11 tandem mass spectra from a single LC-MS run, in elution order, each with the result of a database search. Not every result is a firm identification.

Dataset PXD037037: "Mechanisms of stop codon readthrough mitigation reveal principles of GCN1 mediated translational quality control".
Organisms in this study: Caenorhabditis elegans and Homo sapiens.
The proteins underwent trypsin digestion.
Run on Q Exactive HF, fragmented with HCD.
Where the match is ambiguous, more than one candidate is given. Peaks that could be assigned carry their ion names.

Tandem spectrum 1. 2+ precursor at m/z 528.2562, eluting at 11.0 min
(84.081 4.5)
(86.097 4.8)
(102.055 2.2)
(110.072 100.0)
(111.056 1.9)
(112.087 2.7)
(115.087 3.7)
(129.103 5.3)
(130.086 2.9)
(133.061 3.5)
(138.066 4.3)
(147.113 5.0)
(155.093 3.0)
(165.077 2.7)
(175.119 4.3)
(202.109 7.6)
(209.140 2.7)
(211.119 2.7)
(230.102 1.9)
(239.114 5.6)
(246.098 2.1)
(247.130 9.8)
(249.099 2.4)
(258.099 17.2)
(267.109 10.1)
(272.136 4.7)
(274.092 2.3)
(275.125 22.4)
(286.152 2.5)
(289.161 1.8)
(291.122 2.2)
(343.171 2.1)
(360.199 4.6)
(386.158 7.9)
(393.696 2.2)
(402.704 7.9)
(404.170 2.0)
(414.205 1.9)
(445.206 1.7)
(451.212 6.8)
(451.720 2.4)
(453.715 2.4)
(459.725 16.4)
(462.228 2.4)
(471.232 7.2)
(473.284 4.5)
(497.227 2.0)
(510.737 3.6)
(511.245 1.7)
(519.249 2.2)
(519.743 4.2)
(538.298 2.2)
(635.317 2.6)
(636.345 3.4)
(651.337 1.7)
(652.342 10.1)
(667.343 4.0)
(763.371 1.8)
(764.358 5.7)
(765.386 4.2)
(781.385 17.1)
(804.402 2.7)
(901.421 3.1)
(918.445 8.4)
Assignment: none found
Neutral mass: 1054.498 Da

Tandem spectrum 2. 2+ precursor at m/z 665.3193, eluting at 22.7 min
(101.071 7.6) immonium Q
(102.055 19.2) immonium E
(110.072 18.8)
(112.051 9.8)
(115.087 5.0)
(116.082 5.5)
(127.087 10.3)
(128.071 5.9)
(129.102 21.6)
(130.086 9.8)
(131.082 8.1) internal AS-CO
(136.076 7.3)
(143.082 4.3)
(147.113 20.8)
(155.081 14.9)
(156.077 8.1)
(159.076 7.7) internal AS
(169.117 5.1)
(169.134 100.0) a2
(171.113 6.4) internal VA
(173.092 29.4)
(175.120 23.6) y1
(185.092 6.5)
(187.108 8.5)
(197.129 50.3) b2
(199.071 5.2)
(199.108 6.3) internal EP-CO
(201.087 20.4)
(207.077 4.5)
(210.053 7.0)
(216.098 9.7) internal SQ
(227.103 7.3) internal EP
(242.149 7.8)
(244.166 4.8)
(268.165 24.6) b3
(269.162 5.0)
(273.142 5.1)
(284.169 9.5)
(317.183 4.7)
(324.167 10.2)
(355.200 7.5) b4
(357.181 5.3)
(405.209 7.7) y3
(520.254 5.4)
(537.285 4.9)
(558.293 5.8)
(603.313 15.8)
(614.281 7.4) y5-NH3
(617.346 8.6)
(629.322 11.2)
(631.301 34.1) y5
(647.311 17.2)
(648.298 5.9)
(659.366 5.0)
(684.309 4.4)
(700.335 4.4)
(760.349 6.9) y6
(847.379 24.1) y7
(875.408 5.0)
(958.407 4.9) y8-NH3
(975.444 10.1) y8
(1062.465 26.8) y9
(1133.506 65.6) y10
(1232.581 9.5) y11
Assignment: PVASQSEPETER (confidence 99%)
Modifications: none | Chemical formula: C54H88N16O23 | Neutral mass: 1328.624 Da

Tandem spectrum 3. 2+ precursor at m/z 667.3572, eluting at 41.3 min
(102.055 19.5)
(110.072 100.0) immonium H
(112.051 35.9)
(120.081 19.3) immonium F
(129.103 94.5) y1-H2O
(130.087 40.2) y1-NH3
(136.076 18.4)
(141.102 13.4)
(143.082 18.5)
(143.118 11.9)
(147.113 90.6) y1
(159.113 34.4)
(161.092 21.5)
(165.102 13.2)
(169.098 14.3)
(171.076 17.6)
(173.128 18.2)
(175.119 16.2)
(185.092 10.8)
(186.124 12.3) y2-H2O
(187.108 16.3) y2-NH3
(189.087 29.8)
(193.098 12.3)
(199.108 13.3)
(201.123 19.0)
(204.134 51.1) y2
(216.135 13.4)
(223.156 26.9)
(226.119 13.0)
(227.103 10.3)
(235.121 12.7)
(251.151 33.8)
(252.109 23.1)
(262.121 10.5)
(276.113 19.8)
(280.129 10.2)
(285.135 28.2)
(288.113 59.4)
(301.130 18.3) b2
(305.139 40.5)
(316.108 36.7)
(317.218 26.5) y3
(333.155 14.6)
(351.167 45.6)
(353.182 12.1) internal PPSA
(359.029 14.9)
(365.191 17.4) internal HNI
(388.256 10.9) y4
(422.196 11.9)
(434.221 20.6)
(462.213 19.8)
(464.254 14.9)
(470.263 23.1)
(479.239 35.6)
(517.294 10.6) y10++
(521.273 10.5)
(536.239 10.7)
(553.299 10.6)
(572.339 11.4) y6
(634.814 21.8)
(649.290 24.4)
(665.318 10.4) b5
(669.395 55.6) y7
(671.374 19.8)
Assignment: FH(+15.99)HNIPPSALGK (confidence 45%)
Neutral mass: 1332.700 Da

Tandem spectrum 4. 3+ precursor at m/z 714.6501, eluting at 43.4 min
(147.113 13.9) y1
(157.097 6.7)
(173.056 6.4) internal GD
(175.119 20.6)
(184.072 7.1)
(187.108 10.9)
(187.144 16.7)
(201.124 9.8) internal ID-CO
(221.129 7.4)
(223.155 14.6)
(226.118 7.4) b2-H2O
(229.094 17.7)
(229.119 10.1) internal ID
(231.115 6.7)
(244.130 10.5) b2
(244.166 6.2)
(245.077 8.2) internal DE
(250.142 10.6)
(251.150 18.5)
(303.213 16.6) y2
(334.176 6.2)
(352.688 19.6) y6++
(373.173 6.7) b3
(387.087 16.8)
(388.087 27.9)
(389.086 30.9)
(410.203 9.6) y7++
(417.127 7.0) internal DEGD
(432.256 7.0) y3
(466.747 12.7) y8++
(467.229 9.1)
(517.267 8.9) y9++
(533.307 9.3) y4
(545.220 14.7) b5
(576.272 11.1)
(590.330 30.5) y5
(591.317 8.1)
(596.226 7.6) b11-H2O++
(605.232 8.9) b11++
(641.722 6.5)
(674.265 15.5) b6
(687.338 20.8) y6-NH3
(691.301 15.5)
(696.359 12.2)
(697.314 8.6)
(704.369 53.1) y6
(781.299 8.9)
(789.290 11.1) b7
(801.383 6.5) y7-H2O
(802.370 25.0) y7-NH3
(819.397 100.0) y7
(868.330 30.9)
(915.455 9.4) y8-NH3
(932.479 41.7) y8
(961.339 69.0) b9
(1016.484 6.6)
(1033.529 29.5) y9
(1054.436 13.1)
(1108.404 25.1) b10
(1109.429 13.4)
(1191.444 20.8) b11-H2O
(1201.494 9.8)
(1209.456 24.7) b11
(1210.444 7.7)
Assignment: KDEGDEDGDFTIDNGTERK with an M+1 precursor (confidence 99%)
Modifications: none | Chemical formula: C86H133N25O39 | Neutral mass: 2140.928 Da (M+1 peak)

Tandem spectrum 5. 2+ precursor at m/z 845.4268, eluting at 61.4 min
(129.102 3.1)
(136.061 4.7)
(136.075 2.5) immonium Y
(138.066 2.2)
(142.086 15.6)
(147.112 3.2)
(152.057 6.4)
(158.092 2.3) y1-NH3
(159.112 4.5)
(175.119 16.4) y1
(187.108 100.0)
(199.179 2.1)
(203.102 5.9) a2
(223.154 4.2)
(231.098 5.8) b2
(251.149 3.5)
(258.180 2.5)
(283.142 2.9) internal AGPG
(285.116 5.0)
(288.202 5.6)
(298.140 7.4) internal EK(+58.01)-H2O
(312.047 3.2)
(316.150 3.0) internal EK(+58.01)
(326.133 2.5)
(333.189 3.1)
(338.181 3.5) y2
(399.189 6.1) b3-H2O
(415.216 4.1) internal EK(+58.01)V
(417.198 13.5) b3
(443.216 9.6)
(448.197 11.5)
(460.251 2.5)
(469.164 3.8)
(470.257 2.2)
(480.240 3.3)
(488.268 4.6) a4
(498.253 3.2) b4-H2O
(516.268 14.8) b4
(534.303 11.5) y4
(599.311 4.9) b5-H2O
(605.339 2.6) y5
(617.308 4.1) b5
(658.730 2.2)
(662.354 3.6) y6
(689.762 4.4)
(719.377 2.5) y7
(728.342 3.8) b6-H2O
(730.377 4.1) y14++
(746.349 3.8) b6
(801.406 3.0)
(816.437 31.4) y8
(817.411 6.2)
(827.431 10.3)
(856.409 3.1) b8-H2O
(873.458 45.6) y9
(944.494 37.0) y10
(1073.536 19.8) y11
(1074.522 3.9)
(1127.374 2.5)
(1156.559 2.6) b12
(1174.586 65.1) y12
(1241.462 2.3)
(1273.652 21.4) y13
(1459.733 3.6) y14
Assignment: TEK(+58.01)VTEAGPGGAPVYR (confidence 75%)
Neutral mass: 1688.839 Da

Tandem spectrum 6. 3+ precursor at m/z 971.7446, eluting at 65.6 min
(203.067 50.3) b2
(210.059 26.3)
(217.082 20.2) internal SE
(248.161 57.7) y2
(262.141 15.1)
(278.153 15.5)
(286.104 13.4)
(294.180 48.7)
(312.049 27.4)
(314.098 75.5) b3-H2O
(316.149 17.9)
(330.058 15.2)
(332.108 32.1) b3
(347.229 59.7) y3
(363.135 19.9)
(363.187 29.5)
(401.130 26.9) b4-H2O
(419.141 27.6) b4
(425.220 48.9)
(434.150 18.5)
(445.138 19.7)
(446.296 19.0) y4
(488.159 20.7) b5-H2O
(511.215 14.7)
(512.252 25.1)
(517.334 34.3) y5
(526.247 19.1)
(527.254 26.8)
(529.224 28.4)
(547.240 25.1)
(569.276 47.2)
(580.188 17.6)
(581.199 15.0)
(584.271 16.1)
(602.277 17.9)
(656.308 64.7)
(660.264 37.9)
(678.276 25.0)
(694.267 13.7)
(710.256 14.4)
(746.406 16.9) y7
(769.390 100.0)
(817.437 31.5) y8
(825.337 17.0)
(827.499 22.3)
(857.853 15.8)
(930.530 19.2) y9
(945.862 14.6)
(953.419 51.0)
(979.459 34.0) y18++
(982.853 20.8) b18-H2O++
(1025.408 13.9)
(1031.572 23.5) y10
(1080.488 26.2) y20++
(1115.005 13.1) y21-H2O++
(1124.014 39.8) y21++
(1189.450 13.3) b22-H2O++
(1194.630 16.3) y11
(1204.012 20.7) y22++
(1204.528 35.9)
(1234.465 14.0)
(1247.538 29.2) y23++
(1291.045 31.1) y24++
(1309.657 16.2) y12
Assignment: DSESSC(+57.02)SSDGSHTHEDYTLANDAVVTK with an M+1 precursor (confidence 99%)
Modifications: carbamidomethylation on C6 | Chemical formula: C116H178N34O52S | Neutral mass: 2912.212 Da (M+1 peak)

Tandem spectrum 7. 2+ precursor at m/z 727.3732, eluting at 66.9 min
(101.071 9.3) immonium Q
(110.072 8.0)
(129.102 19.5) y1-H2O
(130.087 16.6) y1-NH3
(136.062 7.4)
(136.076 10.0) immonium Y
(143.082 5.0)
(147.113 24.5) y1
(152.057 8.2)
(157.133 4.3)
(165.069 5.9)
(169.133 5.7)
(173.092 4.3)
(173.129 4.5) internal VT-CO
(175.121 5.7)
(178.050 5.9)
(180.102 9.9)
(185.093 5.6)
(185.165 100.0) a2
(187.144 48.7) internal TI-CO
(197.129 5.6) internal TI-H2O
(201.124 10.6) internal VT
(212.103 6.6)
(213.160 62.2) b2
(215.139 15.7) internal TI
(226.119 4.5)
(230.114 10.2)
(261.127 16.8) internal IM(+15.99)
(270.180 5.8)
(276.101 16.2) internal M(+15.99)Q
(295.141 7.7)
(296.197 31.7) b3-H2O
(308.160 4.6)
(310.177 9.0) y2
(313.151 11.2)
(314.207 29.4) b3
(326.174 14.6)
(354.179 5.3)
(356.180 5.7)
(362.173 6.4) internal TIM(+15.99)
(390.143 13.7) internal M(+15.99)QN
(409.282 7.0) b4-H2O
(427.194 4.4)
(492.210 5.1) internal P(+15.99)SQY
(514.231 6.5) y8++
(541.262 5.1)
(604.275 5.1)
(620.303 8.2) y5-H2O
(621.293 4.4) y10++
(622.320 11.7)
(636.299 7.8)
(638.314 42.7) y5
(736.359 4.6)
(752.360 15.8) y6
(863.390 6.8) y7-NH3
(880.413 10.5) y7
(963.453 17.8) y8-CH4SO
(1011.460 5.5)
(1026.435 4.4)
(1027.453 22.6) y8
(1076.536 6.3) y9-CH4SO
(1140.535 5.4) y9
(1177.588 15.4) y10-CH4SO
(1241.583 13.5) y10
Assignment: IVTIM(+15.99)QNP(+15.99)SQYK (confidence 25%)
Neutral mass: 1452.732 Da

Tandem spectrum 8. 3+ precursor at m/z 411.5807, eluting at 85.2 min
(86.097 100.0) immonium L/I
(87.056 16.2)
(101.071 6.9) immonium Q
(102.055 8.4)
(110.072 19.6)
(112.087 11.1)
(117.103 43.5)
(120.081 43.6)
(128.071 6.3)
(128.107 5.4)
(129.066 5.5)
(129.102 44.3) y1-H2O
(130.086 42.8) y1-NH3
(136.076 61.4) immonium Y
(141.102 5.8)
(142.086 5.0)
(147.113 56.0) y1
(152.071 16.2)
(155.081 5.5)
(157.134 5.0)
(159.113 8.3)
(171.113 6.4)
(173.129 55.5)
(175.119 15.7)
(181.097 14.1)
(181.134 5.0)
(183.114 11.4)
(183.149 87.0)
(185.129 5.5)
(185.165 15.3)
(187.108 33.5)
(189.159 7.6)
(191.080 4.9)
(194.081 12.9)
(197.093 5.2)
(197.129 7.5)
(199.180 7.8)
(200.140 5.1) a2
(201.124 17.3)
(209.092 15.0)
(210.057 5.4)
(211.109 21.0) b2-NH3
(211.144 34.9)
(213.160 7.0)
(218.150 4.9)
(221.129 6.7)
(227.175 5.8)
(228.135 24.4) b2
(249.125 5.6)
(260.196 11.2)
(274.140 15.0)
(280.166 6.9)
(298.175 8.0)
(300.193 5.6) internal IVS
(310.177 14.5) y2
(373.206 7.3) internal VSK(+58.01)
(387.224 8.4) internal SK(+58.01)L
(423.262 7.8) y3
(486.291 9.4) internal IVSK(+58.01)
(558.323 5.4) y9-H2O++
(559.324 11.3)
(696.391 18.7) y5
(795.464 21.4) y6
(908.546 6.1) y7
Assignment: VQPIVSK(+58.01)LYK (confidence 75%)
Neutral mass: 1231.720 Da

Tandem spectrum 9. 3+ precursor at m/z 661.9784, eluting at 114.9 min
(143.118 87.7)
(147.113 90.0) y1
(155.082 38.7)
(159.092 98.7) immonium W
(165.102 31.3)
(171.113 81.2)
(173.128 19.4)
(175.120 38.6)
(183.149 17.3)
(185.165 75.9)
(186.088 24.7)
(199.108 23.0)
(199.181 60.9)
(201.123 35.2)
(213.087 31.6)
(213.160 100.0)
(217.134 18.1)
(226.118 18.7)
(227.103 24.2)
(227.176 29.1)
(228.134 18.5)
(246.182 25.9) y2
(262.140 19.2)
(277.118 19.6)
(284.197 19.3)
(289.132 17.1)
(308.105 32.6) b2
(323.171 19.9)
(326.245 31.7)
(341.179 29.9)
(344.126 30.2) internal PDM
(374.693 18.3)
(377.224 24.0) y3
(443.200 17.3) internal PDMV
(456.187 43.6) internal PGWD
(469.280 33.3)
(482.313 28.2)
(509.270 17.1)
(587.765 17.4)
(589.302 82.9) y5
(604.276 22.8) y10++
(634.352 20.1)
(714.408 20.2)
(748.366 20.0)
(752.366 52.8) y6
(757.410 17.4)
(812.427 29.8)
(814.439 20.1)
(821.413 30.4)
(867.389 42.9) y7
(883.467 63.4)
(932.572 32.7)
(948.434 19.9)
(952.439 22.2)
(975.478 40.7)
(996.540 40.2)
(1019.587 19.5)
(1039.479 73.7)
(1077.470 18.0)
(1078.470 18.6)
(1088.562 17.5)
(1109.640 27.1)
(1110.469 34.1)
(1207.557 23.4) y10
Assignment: FC(+57.02)KPGSVPGWDYPDMVK with an M+1 precursor (confidence 99%)
Modifications: carbamidomethylation on C2 | Chemical formula: C91H131N21O25S2 | Neutral mass: 1982.913 Da (M+1 peak)

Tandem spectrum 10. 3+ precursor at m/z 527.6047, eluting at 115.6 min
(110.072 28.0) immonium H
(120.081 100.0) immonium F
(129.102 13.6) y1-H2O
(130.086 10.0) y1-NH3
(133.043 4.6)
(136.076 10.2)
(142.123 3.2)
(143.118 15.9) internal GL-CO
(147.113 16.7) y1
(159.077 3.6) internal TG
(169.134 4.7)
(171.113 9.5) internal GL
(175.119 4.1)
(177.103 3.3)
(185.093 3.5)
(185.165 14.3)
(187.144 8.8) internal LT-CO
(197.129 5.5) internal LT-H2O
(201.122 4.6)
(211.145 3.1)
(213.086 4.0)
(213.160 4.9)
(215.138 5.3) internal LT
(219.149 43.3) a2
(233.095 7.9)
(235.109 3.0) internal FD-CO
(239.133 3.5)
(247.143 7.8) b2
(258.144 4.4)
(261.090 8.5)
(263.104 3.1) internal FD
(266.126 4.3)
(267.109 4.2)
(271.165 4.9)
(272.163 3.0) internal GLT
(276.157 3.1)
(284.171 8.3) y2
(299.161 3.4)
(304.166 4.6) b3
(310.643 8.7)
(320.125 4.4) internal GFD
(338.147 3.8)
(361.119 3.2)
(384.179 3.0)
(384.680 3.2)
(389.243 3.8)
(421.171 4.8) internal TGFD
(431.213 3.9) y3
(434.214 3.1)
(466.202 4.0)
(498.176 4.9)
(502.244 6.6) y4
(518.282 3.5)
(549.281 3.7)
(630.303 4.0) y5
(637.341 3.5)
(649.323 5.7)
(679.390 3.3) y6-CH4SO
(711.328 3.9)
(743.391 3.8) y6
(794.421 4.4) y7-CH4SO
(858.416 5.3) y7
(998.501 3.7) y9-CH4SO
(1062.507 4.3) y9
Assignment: FVGLTGFDIQAM(+15.99)HK with an M+1 precursor (confidence 99%)
Modifications: oxidation on M12 | Chemical formula: C72H110N18O20S | Neutral mass: 1579.792 Da (M+1 peak)

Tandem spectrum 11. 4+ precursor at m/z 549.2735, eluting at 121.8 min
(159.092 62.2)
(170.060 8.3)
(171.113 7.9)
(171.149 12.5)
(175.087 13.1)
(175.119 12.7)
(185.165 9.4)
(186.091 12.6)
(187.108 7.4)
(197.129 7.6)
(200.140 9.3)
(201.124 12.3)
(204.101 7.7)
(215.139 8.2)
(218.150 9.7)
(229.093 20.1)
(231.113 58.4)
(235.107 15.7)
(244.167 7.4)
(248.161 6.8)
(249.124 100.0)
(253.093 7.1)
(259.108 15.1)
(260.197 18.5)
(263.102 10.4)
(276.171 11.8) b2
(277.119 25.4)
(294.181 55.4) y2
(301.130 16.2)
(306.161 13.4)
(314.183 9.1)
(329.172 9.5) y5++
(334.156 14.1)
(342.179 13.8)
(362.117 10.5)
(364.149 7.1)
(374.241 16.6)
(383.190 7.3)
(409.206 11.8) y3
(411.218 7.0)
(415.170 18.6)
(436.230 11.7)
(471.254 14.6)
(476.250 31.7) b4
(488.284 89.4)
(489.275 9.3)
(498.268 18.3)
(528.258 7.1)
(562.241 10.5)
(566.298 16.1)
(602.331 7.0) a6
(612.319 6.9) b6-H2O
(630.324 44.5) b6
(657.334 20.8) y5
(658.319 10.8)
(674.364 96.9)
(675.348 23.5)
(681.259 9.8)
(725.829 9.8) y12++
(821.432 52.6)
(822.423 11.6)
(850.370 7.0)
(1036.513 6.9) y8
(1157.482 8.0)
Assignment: KFEAPGLDGNQHEITFDFK with an M+1 precursor (confidence 90%)
Modifications: none | Chemical formula: C100H145N25O31 | Neutral mass: 2193.065 Da (M+1 peak)